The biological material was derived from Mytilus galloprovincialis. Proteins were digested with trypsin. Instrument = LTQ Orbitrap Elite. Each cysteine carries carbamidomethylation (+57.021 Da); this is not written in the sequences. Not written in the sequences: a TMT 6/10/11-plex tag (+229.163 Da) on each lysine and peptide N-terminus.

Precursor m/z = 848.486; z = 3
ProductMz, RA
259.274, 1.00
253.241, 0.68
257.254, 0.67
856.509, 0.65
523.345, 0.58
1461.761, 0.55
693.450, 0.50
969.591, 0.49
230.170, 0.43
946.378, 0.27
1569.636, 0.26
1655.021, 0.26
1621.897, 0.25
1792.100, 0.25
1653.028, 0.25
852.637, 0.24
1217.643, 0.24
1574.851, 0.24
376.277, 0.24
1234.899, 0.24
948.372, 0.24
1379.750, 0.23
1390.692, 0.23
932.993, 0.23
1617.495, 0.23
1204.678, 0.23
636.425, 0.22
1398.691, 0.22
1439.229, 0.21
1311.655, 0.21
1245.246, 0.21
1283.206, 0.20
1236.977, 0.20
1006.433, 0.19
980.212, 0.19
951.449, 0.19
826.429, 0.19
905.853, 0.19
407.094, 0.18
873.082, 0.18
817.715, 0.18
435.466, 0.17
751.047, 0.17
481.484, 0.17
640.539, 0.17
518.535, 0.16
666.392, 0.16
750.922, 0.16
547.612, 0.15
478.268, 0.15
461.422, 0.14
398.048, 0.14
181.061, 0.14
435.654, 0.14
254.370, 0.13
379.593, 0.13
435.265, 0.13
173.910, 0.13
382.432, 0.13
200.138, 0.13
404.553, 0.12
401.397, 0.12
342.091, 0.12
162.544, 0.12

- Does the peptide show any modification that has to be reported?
  Yes, list deamidation on N5.

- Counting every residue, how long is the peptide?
  Number of residues: 16.

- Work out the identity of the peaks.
  230.170 [cleaved tag], 376.277 [y1], 523.345 [y2], 636.425 [y3], 693.450 [y4], 856.509 [y5], 969.591 [y6], 1217.643 [b7], 1461.761 [b9], 1574.851 [b10]

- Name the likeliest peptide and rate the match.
  TKPSN(deam)DDMLIIYGLFK (high)